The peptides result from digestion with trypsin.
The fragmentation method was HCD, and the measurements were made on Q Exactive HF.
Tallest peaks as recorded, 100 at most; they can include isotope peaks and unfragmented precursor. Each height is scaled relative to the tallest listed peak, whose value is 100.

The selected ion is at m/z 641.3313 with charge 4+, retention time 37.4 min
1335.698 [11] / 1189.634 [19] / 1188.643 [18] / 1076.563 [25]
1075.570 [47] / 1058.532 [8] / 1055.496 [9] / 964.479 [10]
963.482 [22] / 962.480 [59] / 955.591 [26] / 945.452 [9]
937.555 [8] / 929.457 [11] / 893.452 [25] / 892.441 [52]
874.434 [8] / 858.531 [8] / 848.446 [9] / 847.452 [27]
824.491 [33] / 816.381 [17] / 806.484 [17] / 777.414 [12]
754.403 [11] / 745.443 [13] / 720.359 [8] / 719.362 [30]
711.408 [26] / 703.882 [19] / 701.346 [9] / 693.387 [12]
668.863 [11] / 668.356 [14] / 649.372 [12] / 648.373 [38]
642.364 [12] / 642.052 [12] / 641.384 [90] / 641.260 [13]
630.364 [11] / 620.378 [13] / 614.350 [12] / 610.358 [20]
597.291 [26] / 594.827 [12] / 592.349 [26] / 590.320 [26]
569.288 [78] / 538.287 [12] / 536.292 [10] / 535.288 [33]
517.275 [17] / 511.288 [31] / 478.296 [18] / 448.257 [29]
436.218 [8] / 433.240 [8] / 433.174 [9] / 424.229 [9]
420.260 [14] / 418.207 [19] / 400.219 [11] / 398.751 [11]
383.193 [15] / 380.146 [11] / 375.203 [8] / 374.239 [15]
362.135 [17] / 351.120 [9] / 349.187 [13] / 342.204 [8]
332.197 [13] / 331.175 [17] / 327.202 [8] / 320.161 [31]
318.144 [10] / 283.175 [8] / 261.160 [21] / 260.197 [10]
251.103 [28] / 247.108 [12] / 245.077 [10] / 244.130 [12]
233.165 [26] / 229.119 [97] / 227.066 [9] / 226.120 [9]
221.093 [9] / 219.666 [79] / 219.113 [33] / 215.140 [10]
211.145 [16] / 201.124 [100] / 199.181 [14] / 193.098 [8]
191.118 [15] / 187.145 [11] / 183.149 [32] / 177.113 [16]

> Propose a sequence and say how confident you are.
1) KGYVSLEDYTAFLIDKESENIK: 0.99

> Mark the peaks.
260.197: y2, 374.239: y3, 590.320: y5, 719.362: y6, 847.452: y7, 424.229: y7^2+, 962.480: y8, 1075.570: y9, 538.287: y9^2+, 1188.643: y10, 594.827: y10^2+, 668.356: y11^2+, 703.882: y12^2+, 754.403: y13^2+, 349.187: b3, 448.257: b4, 535.288: b5, 648.373: b6, 777.414: b7, 892.441: b8, 1055.496: b9, 701.346: y6-H2O, 945.452: y8-NH3, 1058.532: y9-NH3, 331.175: b3-H2O, 517.275: b5-H2O, 630.364: b6-H2O, 874.434: b8-H2O, 420.260: a4, 620.378: a6, 320.161: internal GYV, 332.197: internal AFL, 342.204: internal LID, 362.135: internal DYT-H2O, 380.146: internal DYT, 536.292: b5 13C, 649.372: b6 13C, 668.863: y11^2+ 13C, 720.359: y6 13C, 893.452: b8 13C, 963.482: y8 13C, 964.479: y8 13C2